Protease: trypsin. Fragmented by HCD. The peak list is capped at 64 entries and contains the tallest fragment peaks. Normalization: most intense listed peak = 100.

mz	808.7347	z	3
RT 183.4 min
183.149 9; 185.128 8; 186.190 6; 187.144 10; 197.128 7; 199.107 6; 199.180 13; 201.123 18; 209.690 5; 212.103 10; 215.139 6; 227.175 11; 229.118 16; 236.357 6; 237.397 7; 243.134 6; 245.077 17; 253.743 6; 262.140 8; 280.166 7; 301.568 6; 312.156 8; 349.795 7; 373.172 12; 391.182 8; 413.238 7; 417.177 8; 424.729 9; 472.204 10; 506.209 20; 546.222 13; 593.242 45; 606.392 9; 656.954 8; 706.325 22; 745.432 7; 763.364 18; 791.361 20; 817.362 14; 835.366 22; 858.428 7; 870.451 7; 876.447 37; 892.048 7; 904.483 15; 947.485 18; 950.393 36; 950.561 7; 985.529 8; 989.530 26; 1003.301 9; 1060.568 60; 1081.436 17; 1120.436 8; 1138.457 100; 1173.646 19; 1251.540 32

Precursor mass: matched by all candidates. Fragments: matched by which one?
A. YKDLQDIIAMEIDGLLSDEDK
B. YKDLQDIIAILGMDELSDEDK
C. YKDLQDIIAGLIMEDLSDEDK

B: YKDLQDIIAILGMDELSDEDK.

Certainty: high, 99%
Assignments: y2 (262.140), y3 (391.182), y4 (506.209), y5 (593.242), y6 (706.325), y7 (835.366), y8 (950.393), y9 (1081.436), y10 (1138.457), y11 (1251.540), b6 (763.364), b7 (876.447), b8 (989.530), b9 (1060.568), b10 (1173.646), y3-H2O (373.172), y7-H2O (817.362), y10-H2O (1120.436), b7-H2O (858.428), IA internal (185.128), II-CO internal (199.180), LS internal (201.123), EL-CO internal (215.139), II internal (227.175), DL internal (229.118), EL internal (243.134), DE internal (245.077), DIIA internal (413.238), LGMD internal (417.177), DLQD internal (472.204)